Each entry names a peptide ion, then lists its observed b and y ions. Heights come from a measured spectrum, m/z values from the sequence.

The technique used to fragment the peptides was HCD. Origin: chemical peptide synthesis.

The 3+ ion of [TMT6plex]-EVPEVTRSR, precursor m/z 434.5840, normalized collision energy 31
m_z 175.119; i 20; annotation y1
m_z 262.151; i 10; annotation y2
m_z 309.688; i 47; annotation y5^2
m_z 359.213; i 40; annotation b1
m_z 422.735; i 33; annotation y7^2
m_z 458.281; i 100; annotation b2
m_z 472.270; i 20; annotation y8^2
m_z 519.300; i 10; annotation y4
m_z 520.801; i 3; annotation b7^2
m_z 564.317; i 10; annotation b8^2
m_z 618.368; i 7; annotation y5
m_z 684.377; i 70; annotation b4
m_z 783.445; i 7; annotation b5
m_z 844.464; i 13; annotation y7

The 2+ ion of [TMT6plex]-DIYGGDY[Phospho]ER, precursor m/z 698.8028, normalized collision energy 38
m_z 175.119; i 66; annotation y1
m_z 304.162; i 5; annotation y2
m_z 345.197; i 100; annotation b1
m_z 458.281; i 36; annotation b2
m_z 547.191; i 46; annotation y3
m_z 621.345; i 23; annotation b3
m_z 662.218; i 3; annotation y4
m_z 678.366; i 11; annotation b4
m_z 719.240; i 7; annotation y5
m_z 735.387; i 8; annotation b5
m_z 776.261; i 19; annotation y6
m_z 850.414; i 42; annotation b6
m_z 939.324; i 18; annotation y7
m_z 1052.408; i 21; annotation y8
m_z 1093.444; i 5; annotation b7
m_z 1222.487; i 8; annotation b8

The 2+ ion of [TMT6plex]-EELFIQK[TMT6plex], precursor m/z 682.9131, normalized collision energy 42
m_z 359.213; i 51; annotation b1
m_z 376.276; i 47; annotation y1
m_z 488.255; i 100; annotation b2
m_z 504.334; i 41; annotation y2
m_z 601.339; i 71; annotation b3
m_z 617.418; i 20; annotation y3
m_z 748.408; i 59; annotation b4
m_z 764.487; i 14; annotation y4
m_z 861.492; i 13; annotation b5
m_z 877.571; i 5; annotation y5
m_z 989.551; i 5; annotation b6
m_z 1006.613; i 3; annotation y6

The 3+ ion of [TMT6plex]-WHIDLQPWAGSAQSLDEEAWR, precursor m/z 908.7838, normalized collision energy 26
m_z 175.119; i 6; annotation y1
m_z 361.198; i 6; annotation y2
m_z 391.213; i 19; annotation b4^2
m_z 416.250; i 2; annotation b1
m_z 432.235; i 6; annotation y3
m_z 447.755; i 16; annotation b5^2
m_z 511.785; i 98; annotation b6^2
m_z 553.308; i 7; annotation b2
m_z 560.311; i 26; annotation b7^2
m_z 561.278; i 6; annotation y4
m_z 567.265; i 2; annotation y9^2
m_z 646.299; i 2; annotation y11^2
m_z 653.351; i 25; annotation b8^2
m_z 666.393; i 7; annotation b3
m_z 688.869; i 50; annotation b9^2
m_z 690.321; i 10; annotation y5
m_z 710.329; i 3; annotation y13^2
m_z 717.380; i 22; annotation b10^2
m_z 760.896; i 10; annotation b11^2
m_z 781.419; i 13; annotation b4
m_z 796.415; i 5; annotation b12^2
m_z 803.368; i 2; annotation y14^2
m_z 805.348; i 15; annotation y6
m_z 851.895; i 80; annotation y15^2
m_z 860.444; i 13; annotation b13^2
m_z 894.503; i 18; annotation b5
m_z 903.960; i 5; annotation b14^2
m_z 918.432; i 11; annotation y7
m_z 960.502; i 2; annotation b15^2
m_z 1005.464; i 29; annotation y8
m_z 1018.015; i 3; annotation b16^2
m_z 1022.562; i 100; annotation b6
m_z 1133.522; i 20; annotation y9
m_z 1147.058; i 2; annotation b18^2
m_z 1204.559; i 12; annotation y10
m_z 1291.591; i 11; annotation y11
m_z 1305.694; i 3; annotation b8
m_z 1348.613; i 33; annotation y12
m_z 1376.731; i 3; annotation b9
m_z 1419.650; i 15; annotation y13
m_z 1605.729; i 2; annotation y14
m_z 1702.782; i 8; annotation y15

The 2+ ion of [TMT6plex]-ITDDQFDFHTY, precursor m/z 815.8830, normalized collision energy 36
m_z 182.081; i 1; annotation y1
m_z 283.129; i 3; annotation y2
m_z 343.254; i 13; annotation b1
m_z 420.188; i 7; annotation y3
m_z 444.302; i 6; annotation b2
m_z 559.329; i 20; annotation b3
m_z 567.256; i 2; annotation y4
m_z 674.356; i 41; annotation b4
m_z 674.822; i 3; annotation b9^2
m_z 725.346; i 5; annotation b10^2
m_z 802.414; i 32; annotation b5
m_z 949.483; i 8; annotation b6
m_z 1064.510; i 100; annotation b7
m_z 1211.578; i 28; annotation b8

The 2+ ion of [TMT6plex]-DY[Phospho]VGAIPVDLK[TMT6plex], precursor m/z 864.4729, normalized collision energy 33
m_z 345.197; i 18; annotation b1
m_z 376.276; i 32; annotation y1
m_z 489.360; i 78; annotation y2
m_z 588.227; i 14; annotation b2
m_z 604.387; i 19; annotation y3
m_z 687.295; i 17; annotation b3
m_z 703.455; i 3; annotation y4
m_z 744.317; i 9; annotation b4
m_z 800.508; i 100; annotation y5
m_z 815.354; i 30; annotation b5
m_z 913.592; i 10; annotation y6
m_z 928.438; i 70; annotation b6
m_z 984.629; i 4; annotation y7
m_z 1041.651; i 12; annotation y8
m_z 1124.559; i 3; annotation b8
m_z 1140.719; i 3; annotation y9
m_z 1239.586; i 18; annotation b9
m_z 1352.670; i 2; annotation b10
m_z 1383.749; i 3; annotation y10

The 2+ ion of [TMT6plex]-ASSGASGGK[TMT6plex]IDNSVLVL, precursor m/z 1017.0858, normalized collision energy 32
m_z 231.170; i 2; annotation y2
m_z 301.207; i 11; annotation b1
m_z 388.239; i 6; annotation b2
m_z 475.271; i 4; annotation b3
m_z 532.293; i 3; annotation b4
m_z 581.335; i 8; annotation b9^2
m_z 603.330; i 6; annotation b5
m_z 637.877; i 9; annotation b10^2
m_z 690.362; i 4; annotation b6
m_z 695.391; i 67; annotation b11^2
m_z 747.383; i 1; annotation b7
m_z 752.412; i 13; annotation b12^2
m_z 795.928; i 44; annotation b13^2
m_z 804.405; i 1; annotation b8
m_z 823.470; i 1; annotation y15^2
m_z 845.462; i 74; annotation b14^2
m_z 902.004; i 100; annotation b15^2
m_z 951.538; i 57; annotation b16^2
m_z 1161.663; i 1; annotation b9
m_z 1389.774; i 1; annotation b11
m_z 1430.842; i 1; annotation y12

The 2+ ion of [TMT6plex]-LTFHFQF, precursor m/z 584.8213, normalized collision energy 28
m_z 166.086; i 1; annotation y1
m_z 294.145; i 17; annotation y2
m_z 343.254; i 1; annotation b1
m_z 364.718; i 58; annotation b4^2
m_z 438.252; i 38; annotation b5^2
m_z 441.213; i 9; annotation y3
m_z 444.302; i 4; annotation b2
m_z 502.282; i 100; annotation b6^2
m_z 578.272; i 3; annotation y4
m_z 591.370; i 23; annotation b3
m_z 728.429; i 46; annotation b4
m_z 875.498; i 28; annotation b5

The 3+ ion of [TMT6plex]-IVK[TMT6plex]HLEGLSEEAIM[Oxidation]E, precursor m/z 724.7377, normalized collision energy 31
m_z 148.060; i 4; annotation y1
m_z 295.096; i 69; annotation y2
m_z 343.254; i 4; annotation b1
m_z 400.294; i 1; annotation b3^2
m_z 408.180; i 8; annotation y3
m_z 442.323; i 2; annotation b2
m_z 468.823; i 6; annotation b4^2
m_z 525.365; i 7; annotation b5^2
m_z 589.887; i 16; annotation b6^2
m_z 618.397; i 7; annotation b7^2
m_z 674.939; i 21; annotation b8^2
m_z 718.456; i 10; annotation b9^2
m_z 782.977; i 18; annotation b10^2
m_z 799.581; i 2; annotation b3
m_z 847.498; i 58; annotation b11^2
m_z 883.017; i 100; annotation b12^2
m_z 939.559; i 18; annotation b13^2

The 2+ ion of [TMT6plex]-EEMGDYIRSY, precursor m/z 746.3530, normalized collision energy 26
m_z 182.081; i 2; annotation y1
m_z 269.113; i 6; annotation y2
m_z 359.213; i 10; annotation b1
m_z 425.214; i 3; annotation y3
m_z 488.255; i 15; annotation b2
m_z 538.298; i 3; annotation y4
m_z 612.300; i 37; annotation b8^2
m_z 619.296; i 7; annotation b3
m_z 655.816; i 15; annotation b9^2
m_z 676.317; i 3; annotation b4
m_z 701.362; i 84; annotation y5
m_z 791.344; i 100; annotation b5
m_z 873.410; i 6; annotation y7
m_z 954.408; i 25; annotation b6
m_z 1004.451; i 16; annotation y8
m_z 1067.492; i 16; annotation b7
m_z 1133.493; i 16; annotation y9

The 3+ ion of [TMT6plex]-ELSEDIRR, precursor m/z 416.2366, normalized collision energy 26
m_z 175.119; i 6; annotation y1
m_z 222.656; i 100; annotation y3^2
m_z 359.213; i 3; annotation b1
m_z 444.749; i 2; annotation y7^2
m_z 472.297; i 4; annotation b2
m_z 536.795; i 4; annotation b7^2
m_z 559.331; i 3; annotation y4
m_z 688.374; i 3; annotation y5
m_z 803.398; i 38; annotation b5

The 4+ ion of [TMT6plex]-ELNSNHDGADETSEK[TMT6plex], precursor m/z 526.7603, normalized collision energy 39
m_z 296.679; i 5; annotation y3^2
m_z 376.276; i 100; annotation y1
m_z 462.740; i 8; annotation b6^2
m_z 505.318; i 56; annotation y2
m_z 520.254; i 17; annotation b7^2
m_z 548.765; i 12; annotation b8^2
m_z 584.283; i 15; annotation b9^2
m_z 592.350; i 52; annotation y3
m_z 641.797; i 76; annotation b10^2
m_z 673.372; i 3; annotation b4
m_z 706.318; i 32; annotation b11^2
m_z 787.415; i 3; annotation b5
m_z 924.474; i 4; annotation b6
m_z 1039.501; i 2; annotation b7